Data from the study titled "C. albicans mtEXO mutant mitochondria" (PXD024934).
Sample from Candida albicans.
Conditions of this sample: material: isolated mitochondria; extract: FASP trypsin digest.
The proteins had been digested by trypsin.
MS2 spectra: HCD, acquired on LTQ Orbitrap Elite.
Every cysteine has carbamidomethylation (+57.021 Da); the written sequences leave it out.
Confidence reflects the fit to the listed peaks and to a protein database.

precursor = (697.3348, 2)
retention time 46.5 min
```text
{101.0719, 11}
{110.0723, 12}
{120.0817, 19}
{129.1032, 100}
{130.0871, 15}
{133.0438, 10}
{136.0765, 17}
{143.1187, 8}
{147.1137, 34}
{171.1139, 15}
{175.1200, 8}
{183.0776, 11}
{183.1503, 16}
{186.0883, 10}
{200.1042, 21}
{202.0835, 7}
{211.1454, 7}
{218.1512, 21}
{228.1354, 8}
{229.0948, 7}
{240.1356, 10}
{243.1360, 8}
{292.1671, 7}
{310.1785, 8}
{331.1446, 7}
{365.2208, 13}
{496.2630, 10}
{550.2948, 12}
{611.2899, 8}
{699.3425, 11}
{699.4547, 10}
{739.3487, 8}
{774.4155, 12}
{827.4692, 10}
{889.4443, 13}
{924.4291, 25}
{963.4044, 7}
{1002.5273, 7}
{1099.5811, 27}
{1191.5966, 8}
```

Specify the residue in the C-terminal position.
It is lysine (K).

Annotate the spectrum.
y1 +K (147.1137) | y2 +A (218.1512) | y3 +F (365.2208) | y4 +M (496.2630) | y5 +D (611.2899) | y6 +Q (739.3487) | y8 +GQ (924.4291) | b2 +LG (171.1139) | b3 +G (228.1354) | y1-H2O (129.1032) | y1-NH3 (130.0871) | a2 (143.1187) | int. GGGG (229.0948) | imm(Q) (101.0719) | imm(F) (120.0817)

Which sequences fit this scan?
  LGGGGQGQQDMFAK (99%)

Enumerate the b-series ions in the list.
b2 and b3.

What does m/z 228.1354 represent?
That's b3 at m/z 228.1354, in other words the first 3 residues (LGG), charge 1+.

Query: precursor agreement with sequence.
Theoretical m/z = 697.3301, thus error = +6.8 ppm.